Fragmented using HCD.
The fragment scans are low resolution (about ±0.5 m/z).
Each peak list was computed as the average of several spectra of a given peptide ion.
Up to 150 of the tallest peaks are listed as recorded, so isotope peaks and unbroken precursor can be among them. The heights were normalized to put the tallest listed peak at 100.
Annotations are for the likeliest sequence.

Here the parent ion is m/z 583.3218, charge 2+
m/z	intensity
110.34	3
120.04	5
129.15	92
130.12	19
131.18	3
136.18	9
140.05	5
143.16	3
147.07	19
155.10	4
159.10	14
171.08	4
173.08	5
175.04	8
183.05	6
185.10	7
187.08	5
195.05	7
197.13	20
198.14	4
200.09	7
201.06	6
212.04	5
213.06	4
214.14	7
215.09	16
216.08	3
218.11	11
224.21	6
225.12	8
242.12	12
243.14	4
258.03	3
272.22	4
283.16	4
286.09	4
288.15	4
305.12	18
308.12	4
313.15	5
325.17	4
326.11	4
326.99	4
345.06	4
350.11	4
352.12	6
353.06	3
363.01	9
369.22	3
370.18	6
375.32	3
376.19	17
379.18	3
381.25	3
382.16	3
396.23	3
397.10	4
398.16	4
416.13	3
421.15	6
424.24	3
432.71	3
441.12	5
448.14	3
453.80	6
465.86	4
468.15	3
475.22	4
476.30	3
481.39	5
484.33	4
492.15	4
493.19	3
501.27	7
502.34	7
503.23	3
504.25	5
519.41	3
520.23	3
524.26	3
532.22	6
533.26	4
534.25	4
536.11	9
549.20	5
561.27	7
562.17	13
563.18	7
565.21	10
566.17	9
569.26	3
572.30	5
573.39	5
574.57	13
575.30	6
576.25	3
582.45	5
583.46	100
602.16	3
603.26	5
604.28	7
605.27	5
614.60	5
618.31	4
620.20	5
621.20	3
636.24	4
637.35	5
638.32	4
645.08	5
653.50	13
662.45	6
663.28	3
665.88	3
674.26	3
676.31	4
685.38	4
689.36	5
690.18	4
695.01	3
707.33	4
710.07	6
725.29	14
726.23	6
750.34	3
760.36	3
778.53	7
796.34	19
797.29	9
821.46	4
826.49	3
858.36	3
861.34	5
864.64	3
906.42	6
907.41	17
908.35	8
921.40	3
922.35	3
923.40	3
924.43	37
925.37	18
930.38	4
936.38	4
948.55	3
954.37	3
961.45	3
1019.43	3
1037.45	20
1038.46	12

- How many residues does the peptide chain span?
  10 residues.

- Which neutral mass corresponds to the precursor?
  It comes to 1164.629 Da, via (m/z − 1.00728) × 2.

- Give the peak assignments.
  147.07	y1
218.11	y2
305.12	y3
376.19	y4
562.17	y5
725.29	y6
796.34	y7
924.43	y8
1037.45	y9
242.12	b2
370.18	b3
604.28	b5
861.34	b7
129.15	y1-H2O
200.09	y2-H2O
288.15	y3-NH3
707.33	y6-H2O
906.42	y8-H2O
907.41	y8-NH3
224.21	b2-H2O
225.12	b2-NH3
424.24	b4-NH3
214.14	a2
574.57	prec-H2O 2+
136.18	immonium Y
159.10	immonium W
726.23	y6 iso1
797.29	y7 iso1
908.35	y8-NH3 iso1
925.37	y8 iso1
1038.46	y9 iso1

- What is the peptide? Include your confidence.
  KIQAYWASAK
Match probability: 99%